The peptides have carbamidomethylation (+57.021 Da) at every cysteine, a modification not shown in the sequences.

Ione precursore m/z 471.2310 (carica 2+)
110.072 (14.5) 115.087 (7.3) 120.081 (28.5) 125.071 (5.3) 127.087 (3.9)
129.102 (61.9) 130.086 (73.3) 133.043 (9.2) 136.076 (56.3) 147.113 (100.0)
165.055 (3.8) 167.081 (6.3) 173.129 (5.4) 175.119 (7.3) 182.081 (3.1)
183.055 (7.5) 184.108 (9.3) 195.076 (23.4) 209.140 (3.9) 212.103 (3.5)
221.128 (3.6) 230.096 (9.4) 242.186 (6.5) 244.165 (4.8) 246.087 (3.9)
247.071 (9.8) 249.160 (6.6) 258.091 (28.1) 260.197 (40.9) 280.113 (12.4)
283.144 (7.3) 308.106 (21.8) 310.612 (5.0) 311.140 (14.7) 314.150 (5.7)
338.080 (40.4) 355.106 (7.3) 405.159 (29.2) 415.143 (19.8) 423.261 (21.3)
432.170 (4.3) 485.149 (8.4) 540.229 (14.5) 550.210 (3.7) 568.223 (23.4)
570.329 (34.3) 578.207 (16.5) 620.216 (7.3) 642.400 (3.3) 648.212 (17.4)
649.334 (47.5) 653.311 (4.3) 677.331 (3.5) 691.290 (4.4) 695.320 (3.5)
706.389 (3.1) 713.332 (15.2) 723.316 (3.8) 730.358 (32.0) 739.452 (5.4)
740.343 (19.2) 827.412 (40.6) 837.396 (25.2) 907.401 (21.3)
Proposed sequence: NPCFYIK (99%)
PTMs: only the fixed ones
Precursor mass error: -0.2 ppm
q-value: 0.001
Observed mass: 940.447 Da
Order not fixed by the main ion series: none
Peaks accounted for: 120.081: immonium F, 129.102: y1-H2O+, 130.086: y1-NH3+, 133.043: immonium C(cam), 136.076: immonium Y, 147.113: y1+, 184.108: a2+, 195.076: b2-NH3+, 212.103: b2+, 230.096: internal-PC-CO, 242.186: y2-H2O+, 258.091: internal-PC, 260.197: y2+, 280.113: internal-CF-CO, 283.144: internal-FY-CO, 308.106: internal-CF, 311.140: internal-FY, 355.106: b3-NH3+, 405.159: internal-PCF, 423.261: y3+, 568.223: internal-PCFY, 570.329: y4+, 713.332: y5-NH3+, 730.358: y5+, 827.412: y6+

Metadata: Organisms in this study: Spodoptera frugiperda and Trichoplusia ni. The enzyme used for digestion was trypsin. Fragments with a clear isotope pattern were recalculated as singly charged ions.